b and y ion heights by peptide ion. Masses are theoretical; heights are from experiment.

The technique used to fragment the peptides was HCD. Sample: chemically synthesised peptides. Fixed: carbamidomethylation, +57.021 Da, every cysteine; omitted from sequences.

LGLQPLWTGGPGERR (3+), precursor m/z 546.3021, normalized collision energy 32
[
mz=171.113; intensity=400; label=b2
mz=175.119; intensity=300; label=y1
mz=284.197; intensity=400; label=b3
mz=331.220; intensity=300; label=y2
mz=364.694; intensity=100; label=y7(2+)
mz=412.255; intensity=300; label=b4
mz=415.217; intensity=300; label=y8(2+)
mz=508.257; intensity=600; label=y9(2+)
mz=564.799; intensity=500; label=y10(2+)
mz=613.325; intensity=10000; label=y11(2+)
mz=614.337; intensity=100; label=y5
mz=677.355; intensity=900; label=y12(2+)
mz=733.897; intensity=500; label=y13(2+)
mz=762.408; intensity=2200; label=y14(2+)
]

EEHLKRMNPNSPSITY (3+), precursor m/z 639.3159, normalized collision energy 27
[
mz=182.081; intensity=10000; label=y1
mz=283.129; intensity=10000; label=y2
mz=396.151; intensity=1200; label=b3
mz=396.213; intensity=100; label=y3
mz=509.235; intensity=600; label=b4
mz=519.761; intensity=200; label=b8(2+)
mz=580.298; intensity=200; label=y5
mz=625.309; intensity=500; label=b10(2+)
mz=637.330; intensity=200; label=b5
mz=668.825; intensity=2700; label=b11(2+)
mz=717.351; intensity=500; label=b12(2+)
mz=760.867; intensity=8901; label=b13(2+)
mz=817.409; intensity=9800; label=b14(2+)
mz=867.933; intensity=5298; label=b15(2+)
mz=924.472; intensity=100; label=b7
mz=1038.515; intensity=700; label=b8
mz=1249.611; intensity=100; label=b10
mz=1336.643; intensity=200; label=b11
]

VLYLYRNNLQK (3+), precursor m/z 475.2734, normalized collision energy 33
[
mz=147.113; intensity=3601; label=y1
mz=213.160; intensity=3501; label=b2
mz=275.171; intensity=1500; label=y2
mz=376.223; intensity=300; label=b3
mz=388.255; intensity=400; label=y3
mz=468.257; intensity=1700; label=y7(2+)
mz=502.298; intensity=200; label=y4
mz=524.799; intensity=3301; label=y8(2+)
mz=606.330; intensity=10000; label=y9(2+)
mz=616.341; intensity=500; label=y5
mz=662.872; intensity=3401; label=y10(2+)
mz=772.442; intensity=600; label=y6
mz=935.506; intensity=2900; label=y7
mz=1048.590; intensity=1801; label=y8
mz=1211.653; intensity=300; label=y9
]

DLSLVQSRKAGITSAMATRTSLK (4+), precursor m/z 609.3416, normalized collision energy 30
[
mz=147.113; intensity=851; label=y1
mz=202.131; intensity=638; label=y5(3+)
mz=229.118; intensity=1595; label=b2
mz=316.150; intensity=851; label=b3
mz=429.234; intensity=213; label=b4
mz=454.255; intensity=106; label=y8(2+)
mz=528.303; intensity=213; label=b5
mz=533.290; intensity=213; label=y10(2+)
mz=549.817; intensity=106; label=b10(2+)
mz=577.314; intensity=106; label=b17(3+)
mz=583.814; intensity=425; label=y11(2+)
mz=593.668; intensity=425; label=y17(3+)
mz=636.355; intensity=1809; label=y18(3+)
mz=656.361; intensity=106; label=b6
mz=668.866; intensity=319; label=y13(2+)
mz=669.377; intensity=3298; label=y19(3+)
mz=704.385; intensity=319; label=y14(2+)
mz=705.425; intensity=319; label=y6
mz=707.072; intensity=2446; label=y20(3+)
mz=725.723; intensity=425; label=b21(3+)
mz=736.083; intensity=10000; label=y21(3+)
mz=763.418; intensity=319; label=b22(3+)
mz=768.432; intensity=106; label=y15(2+)
mz=776.462; intensity=425; label=y7
mz=889.999; intensity=106; label=y17(2+)
mz=907.503; intensity=319; label=y8
mz=954.028; intensity=106; label=y18(2+)
mz=978.540; intensity=213; label=y9
mz=1003.562; intensity=106; label=y19(2+)
mz=1065.572; intensity=213; label=y10
mz=1166.620; intensity=106; label=y11
]

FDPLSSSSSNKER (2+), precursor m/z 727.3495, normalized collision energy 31
[
mz=175.119; intensity=300; label=y1
mz=263.103; intensity=600; label=b2
mz=304.162; intensity=200; label=y2
mz=360.155; intensity=600; label=b3
mz=432.257; intensity=200; label=y3
mz=447.717; intensity=100; label=y8(2+)
mz=473.239; intensity=300; label=b4
mz=491.233; intensity=900; label=y9(2+)
mz=547.775; intensity=500; label=y10(2+)
mz=560.271; intensity=300; label=b5
mz=596.302; intensity=10000; label=y11(2+)
mz=633.331; intensity=200; label=y5
mz=653.815; intensity=600; label=y12(2+)
mz=720.363; intensity=800; label=y6
mz=807.396; intensity=800; label=y7
mz=894.428; intensity=1500; label=y8
mz=981.460; intensity=3501; label=y9
mz=1094.544; intensity=700; label=y10
mz=1191.596; intensity=700; label=y11
]

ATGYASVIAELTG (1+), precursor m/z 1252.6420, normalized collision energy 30
[
mz=173.092; intensity=2000; label=b2
mz=393.177; intensity=5400; label=b4
mz=464.214; intensity=7402; label=b5
mz=551.246; intensity=6401; label=b6
mz=650.314; intensity=10000; label=b7
mz=763.398; intensity=7202; label=b8
mz=834.436; intensity=4800; label=b9
mz=963.478; intensity=3999; label=b10
]

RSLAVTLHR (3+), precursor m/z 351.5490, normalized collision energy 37
[
mz=156.593; intensity=700; label=y2(2+)
mz=175.119; intensity=5601; label=y1
mz=213.135; intensity=200; label=y3(2+)
mz=244.140; intensity=1600; label=b2
mz=263.658; intensity=100; label=y4(2+)
mz=312.178; intensity=3899; label=y2
mz=357.224; intensity=5098; label=b3
mz=425.262; intensity=3201; label=y3
mz=428.262; intensity=10000; label=b4
mz=526.310; intensity=4500; label=y4
mz=527.330; intensity=2300; label=b5
mz=625.378; intensity=600; label=y5
mz=628.378; intensity=300; label=b6
mz=696.415; intensity=100; label=y6
]

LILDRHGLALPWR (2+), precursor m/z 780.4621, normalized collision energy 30
[
mz=175.119; intensity=3701; label=y1
mz=227.175; intensity=1500; label=b2
mz=361.198; intensity=9702; label=y2
mz=403.238; intensity=300; label=b7(2+)
mz=458.251; intensity=2100; label=y3
mz=459.780; intensity=300; label=b8(2+)
mz=475.272; intensity=300; label=y8(2+)
mz=495.298; intensity=600; label=b9(2+)
mz=551.840; intensity=600; label=b10(2+)
mz=553.323; intensity=10000; label=y9(2+)
mz=571.335; intensity=500; label=y4
mz=600.367; intensity=200; label=b11(2+)
mz=610.836; intensity=300; label=y10(2+)
mz=611.388; intensity=1600; label=b5
mz=642.372; intensity=1500; label=y5
mz=667.378; intensity=300; label=y11(2+)
mz=748.446; intensity=300; label=b6
mz=755.456; intensity=1700; label=y6
mz=812.478; intensity=1500; label=y7
mz=949.537; intensity=2700; label=y8
mz=989.589; intensity=700; label=b9
mz=1102.673; intensity=3000; label=b10
mz=1105.638; intensity=900; label=y9
mz=1333.749; intensity=3301; label=y11
mz=1385.805; intensity=1000; label=b12
]

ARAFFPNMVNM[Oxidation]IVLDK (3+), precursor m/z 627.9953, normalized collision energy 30
[
mz=147.113; intensity=1400; label=y1
mz=262.140; intensity=1801; label=y2
mz=297.163; intensity=200; label=b5(2+)
mz=345.690; intensity=1600; label=b6(2+)
mz=375.224; intensity=2200; label=y3
mz=402.711; intensity=1600; label=b7(2+)
mz=424.731; intensity=200; label=y7(2+)
mz=446.251; intensity=1100; label=b4
mz=468.231; intensity=1400; label=b8(2+)
mz=474.292; intensity=2100; label=y4
mz=587.376; intensity=1200; label=y5
mz=593.319; intensity=7402; label=b5
mz=645.333; intensity=900; label=y11(2+)
mz=648.305; intensity=1200; label=b11(2+)
mz=734.412; intensity=1300; label=y6
mz=804.415; intensity=10000; label=b7
mz=848.455; intensity=8398; label=y7
mz=935.456; intensity=4900; label=b8
mz=947.523; intensity=2300; label=y8
mz=1034.524; intensity=1000; label=b9
mz=1078.563; intensity=900; label=y9
mz=1192.606; intensity=300; label=y10
]

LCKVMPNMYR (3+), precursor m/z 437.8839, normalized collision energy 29
[
mz=175.119; intensity=3999; label=y1
mz=274.122; intensity=1200; label=b2
mz=338.182; intensity=2900; label=y2
mz=340.663; intensity=2400; label=y5(2+)
mz=402.217; intensity=1700; label=b3
mz=469.223; intensity=3799; label=y3
mz=501.285; intensity=2400; label=b4
mz=519.765; intensity=2200; label=y8(2+)
mz=583.266; intensity=4600; label=y4
mz=599.780; intensity=2900; label=y9(2+)
mz=632.326; intensity=1899; label=b5
mz=680.318; intensity=10000; label=y5
mz=811.359; intensity=3799; label=y6
mz=910.427; intensity=4700; label=y7
]

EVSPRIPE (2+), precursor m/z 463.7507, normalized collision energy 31
[
mz=229.118; intensity=900; label=b2
mz=245.113; intensity=6001; label=y2
mz=306.179; intensity=1400; label=y5(2+)
mz=349.695; intensity=500; label=y6(2+)
mz=358.197; intensity=300; label=y3
mz=514.298; intensity=900; label=y4
mz=569.304; intensity=300; label=b5
mz=611.351; intensity=6499; label=y5
mz=682.388; intensity=400; label=b6
mz=698.383; intensity=10000; label=y6
mz=797.452; intensity=300; label=y7
]

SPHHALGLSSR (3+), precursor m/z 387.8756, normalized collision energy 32
[
mz=175.119; intensity=1801; label=y1
mz=185.092; intensity=800; label=b2
mz=230.109; intensity=900; label=b4(2+)
mz=231.637; intensity=200; label=y4(2+)
mz=262.151; intensity=900; label=y2
mz=265.627; intensity=700; label=b5(2+)
mz=322.151; intensity=500; label=b3
mz=349.183; intensity=6401; label=y3
mz=350.680; intensity=300; label=b7(2+)
mz=420.738; intensity=1000; label=y8(2+)
mz=459.210; intensity=1400; label=b4
mz=462.267; intensity=1600; label=y4
mz=489.267; intensity=700; label=y9(2+)
mz=494.254; intensity=200; label=b10(2+)
mz=519.289; intensity=10000; label=y5
mz=530.247; intensity=1700; label=b5
mz=632.373; intensity=1700; label=y6
mz=700.353; intensity=500; label=b7
mz=703.410; intensity=1899; label=y7
mz=840.469; intensity=800; label=y8
]

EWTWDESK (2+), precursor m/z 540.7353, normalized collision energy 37
[
mz=147.113; intensity=2400; label=y1
mz=234.145; intensity=8701; label=y2
mz=316.129; intensity=500; label=b2
mz=332.650; intensity=100; label=y5(2+)
mz=363.187; intensity=3501; label=y3
mz=383.174; intensity=200; label=y6(2+)
mz=478.214; intensity=10000; label=y4
mz=664.294; intensity=5801; label=y5
mz=765.341; intensity=5498; label=y6
mz=951.421; intensity=100; label=y7
]